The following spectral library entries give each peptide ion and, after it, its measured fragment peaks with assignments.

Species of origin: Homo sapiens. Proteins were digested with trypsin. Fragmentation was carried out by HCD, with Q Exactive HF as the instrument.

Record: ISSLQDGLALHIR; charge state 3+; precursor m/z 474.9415
120.081	27;
129.103	18;
130.086	6;
131.118	8;
143.118	11 GL-CO internal;
147.113	14;
155.118	9;
159.091	6;
171.113	10 GL internal;
173.129	84 a2;
175.072	7 SS internal;
175.119	51 y1;
183.114	15 b2-H2O;
199.108	6;
199.181	33;
201.124	27 b2;
213.137	7 y3++;
223.156	8 LH-CO internal;
224.140	6;
225.124	9;
226.083	7;
227.067	9;
242.151	21 LQ internal;
243.134	7;
244.093	15 QD internal;
248.161	9;
249.123	6;
251.151	16 LH internal;
252.133	9;
270.145	31 b3-H2O;
277.119	8;
286.140	7 DGL internal;
288.203	32 y2;
305.197	8 y5++;
322.188	11 ALH internal;
327.203	6;
345.214	62;
351.167	6;
357.177	9 LQD internal;
369.176	13;
397.173	12;
408.236	17 y3-NH3;
425.263	60 y3;
468.207	9;
494.277	6;
502.787	20 y9-H2O++;
503.285	28;
516.315	7;
538.347	51 y4;
592.358	9 y5-NH3;
607.323	6;
609.384	97 y5;
720.396	20;
722.473	18 y6;
762.470	7 y7-NH3;
778.412	10;
779.493	100 y7;
833.474	6;
849.453	7;
877.490	8 y8-NH3;
894.518	94 y8;
1004.568	6 y9-H2O;
1005.552	26 y9-NH3;
1022.576	39 y9
Confidence: 99%

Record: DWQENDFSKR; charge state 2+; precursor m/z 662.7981
120.081	7 immonium F;
129.103	19;
130.066	25;
132.081	26;
136.076	21;
143.045	30;
147.113	5;
158.084	5;
158.095	5 y1-NH3;
159.092	22 immonium W;
169.076	8;
170.060	11;
173.092	4;
175.119	46 y1;
187.087	19;
216.099	7;
223.108	4;
223.854	4;
230.078	5 ND internal;
239.083	5;
240.099	5 QE-H2O internal;
241.081	7;
246.156	8;
256.108	11;
258.109	9 QE internal;
261.156	10;
274.119	100 a2;
284.104	28 b2-H2O;
298.114	5;
302.114	32 b2;
303.214	8 y2;
319.140	4;
355.124	4;
361.151	7;
373.223	5 y3-NH3;
376.182	5;
379.160	5;
390.247	17 y3;
430.172	6 b3;
469.168	5;
470.151	8;
494.731	8;
503.243	21 y8-H2O++;
503.738	22 y8-NH3++;
520.291	5 y4-NH3;
537.317	59 y4;
546.291	11;
560.282	15;
635.313	5 y5-NH3;
652.342	17 y5;
659.350	8;
732.350	14;
749.360	11 y6-NH3;
766.386	51 y6;
831.884	5;
845.440	8;
877.418	14 y7-H2O;
878.413	14;
895.428	75 y7;
988.456	6;
989.441	10;
1005.477	12 y8-H2O;
1006.464	41 y8-NH3;
1023.488	46 y8
Confidence: 99%

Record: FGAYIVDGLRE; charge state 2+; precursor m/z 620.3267
120.081	55 immonium F;
129.103	21;
130.087	4;
136.076	44 immonium Y;
143.118	5 GL-CO internal;
147.113	4;
169.134	4;
171.077	13;
171.113	4 GL internal;
172.089	4;
173.129	5;
175.119	11;
177.103	16 a2;
183.150	13;
185.166	5;
197.129	6;
201.123	4;
205.098	80 b2;
207.114	11 AY-CO internal;
211.145	9;
216.135	5;
219.080	9;
231.113	6;
235.108	8 AY internal;
244.166	5;
249.161	13;
276.135	48 b3;
277.134	6;
286.142	3 DGL internal;
287.136	13 y2-NH3;
292.130	10 GAY internal;
304.163	5 y2;
318.182	3;
324.228	4;
327.213	4 GLR internal;
330.112	3;
344.198	8;
345.227	12;
394.177	5;
405.214	4 GAYI internal;
411.204	18;
439.190	5;
460.252	3;
474.269	100 y4;
479.263	5;
507.264	4;
524.290	5;
541.310	3;
559.323	7;
572.266	5 y5-NH3;
589.295	31 y5;
671.347	3;
672.413	6;
673.406	3;
685.366	4;
688.364	76 y6;
727.415	3;
746.427	3;
801.449	54 y7;
817.498	4;
835.475	4;
964.514	27 y8;
1035.553	10 y9;
1092.572	13
Confidence: 99%

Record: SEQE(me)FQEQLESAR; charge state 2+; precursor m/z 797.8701
120.081	34 immonium F;
126.056	9;
129.066	7;
129.103	9;
130.065	9;
136.076	21;
154.051	7;
155.082	6;
158.093	10 y1-NH3;
171.077	12;
175.119	44 y1;
189.087	39 a2;
195.076	8;
199.072	8 b2-H2O;
200.103	13;
217.082	43 b2;
226.119	12;
227.103	8;
240.097	10 EQ-H2O internal;
244.130	15 QE(me)-CO internal;
246.157	23 y2;
254.114	10 QE(me)-H2O internal;
258.109	14 EQ internal;
271.141	14;
272.124	15 QE(me) internal;
276.135	13 FQ internal;
327.131	12 b3-H2O;
333.188	48 y3;
345.141	49 b3;
369.141	8;
383.157	7;
401.183	7 QE(me)F-H2O internal;
402.168	7;
411.152	6;
419.194	10 QE(me)F internal;
447.189	7;
462.232	38 y4;
470.191	7 b4-H2O;
471.185	8;
488.200	24 b4;
522.273	8;
560.281	39;
575.315	35 y5;
659.357	14;
680.829	24 y11-H2O++;
685.368	8 y6-H2O;
686.356	13;
703.375	45 y6;
807.903	13;
814.405	13 y7-H2O;
815.399	7 y7-NH3;
822.400	9;
832.419	77 y7;
942.468	11 y8-H2O;
943.456	29 y8-NH3;
960.477	82 y8;
980.481	14;
1072.507	9;
1090.525	6 y9-NH3;
1107.547	100 y9;
1233.599	6;
1250.604	48 y10;
1361.641	6 y11-NH3;
1378.663	8 y11
Confidence: 90%